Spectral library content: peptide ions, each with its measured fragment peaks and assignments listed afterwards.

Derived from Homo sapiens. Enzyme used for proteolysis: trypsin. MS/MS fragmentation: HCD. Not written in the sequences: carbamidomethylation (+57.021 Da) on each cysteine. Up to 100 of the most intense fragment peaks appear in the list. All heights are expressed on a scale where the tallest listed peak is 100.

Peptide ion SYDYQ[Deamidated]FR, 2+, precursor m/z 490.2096
110.071  12
120.081  4 [immonium F]
129.102  2
136.075  21 [immonium Y]
143.117  2
158.092  4 [y1-NH3]
160.075  4
171.112  3
175.118  11 [y1]
178.086  9
199.180  2
215.138  5
223.107  100 [a2]
225.097  2
249.097  2
251.102  14 [b2]
279.097  6 [internal-YD]
284.196  2
305.160  5 [y2-NH3]
322.186  23 [y2]
345.174  1
358.175  3
358.679  4
359.180  4
366.127  4 [b3]
367.183  4
367.684  9
368.185  10
380.194  2
408.139  2 [internal-DYQ[Deamidated]]
414.695  2
423.200  2
423.702  5
432.705  3
451.228  7 [y3]
455.260  2
509.268  3
510.273  3
526.299  3
583.320  6
595.300  3
596.300  9
597.304  10
598.306  11
614.291  33 [y4]
696.405  3
711.306  3 [y5-H2O]
712.290  4 [y5-NH3]
728.343  1
729.317  77 [y5]
733.357  3
734.360  6
735.364  9
864.402  5
892.382  3 [y6]
Chance of being right: 0.99

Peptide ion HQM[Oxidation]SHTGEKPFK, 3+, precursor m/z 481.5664
110.072  100 [immonium H]
110.079  4
120.082  4 [immonium F]
129.103  46 [y1-H2O]
130.087  22 [y1-NH3]
130.304  3
132.573  2
147.113  23 [y1]
155.093  6
158.227  3
213.994  3
217.134  18 [internal-PF-CO]
220.630  3
232.762  4
245.130  5 [internal-PF]
263.139  7
266.125  17 [b2]
273.132  10
287.131  9
294.181  5 [y2]
296.131  4
305.132  35
310.125  6 [b5-H2O^2+]
319.130  10 [b5^2+]
331.154  4
346.648  6
357.157  5
369.650  6 [b6^2+]
373.223  10 [y3-H2O]
391.233  32 [y3]
403.723  5 [y7^2+]
417.528  7
418.196  4
423.529  4
436.960  16
437.955  26
439.201  5
442.549  6
448.226  6
448.559  19
454.230  37
454.565  46
460.235  31 [prec-CH4SO^3+]
462.686  7 [b8^2+]
463.249  6 [y8-H2O^2+]
469.560  20
475.563  50 [prec-H2O^3+]
475.898  58 [prec-H2O^3+ isotope]
519.331  7 [y4]
539.281  5
607.780  5
612.320  6
612.805  7
616.793  6
637.242  6
645.303  6
648.793  8 [b11^2+]
653.814  6
705.394  24 [y6]
806.442  22 [y7]
Chance of being right: 0.99

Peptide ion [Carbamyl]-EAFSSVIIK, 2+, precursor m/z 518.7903
120.081  64 [immonium F]
123.815  4
129.103  9 [y1-H2O]
130.087  10 [y1-NH3]
136.076  4
145.061  55 [a1]
147.113  28 [y1]
147.411  4
153.907  3
155.082  8
162.615  3
171.077  6
173.056  100 [b1]
173.093  11
173.580  4
175.120  12
183.077  6
189.605  4
191.119  7
199.181  5
202.734  4
206.400  4
210.762  4
215.139  4
225.103  7
235.109  4 [internal-FS]
235.517  4
242.114  4
242.187  3 [y2-H2O]
243.695  4
244.093  34 [b2]
247.109  4
255.146  9
256.130  19 [internal-SSV-H2O]
260.197  29 [y2]
272.820  6
274.142  15 [internal-SSV]
288.160  15
298.142  4
300.194  7 [internal-SVI]
304.130  9
327.168  4
357.156  7
373.283  12 [y3]
385.830  4
387.226  19 [internal-SSVI]
391.164  5 [b3]
403.199  11
414.390  4
421.211  4 [internal-FSSV]
472.353  6 [y4]
474.238  9
494.527  4
498.908  4
516.288  7
559.385  16 [y5]
559.645  4
577.249  4
646.416  45 [y6]
660.002  5
705.712  4
770.966  4
789.690  4
793.482  30 [y7]
822.466  5
826.513  4
864.524  19 [y8]
894.547  4
915.630  4
921.740  4
950.711  4
999.694  4
1007.310  4
Chance of being right: 0.99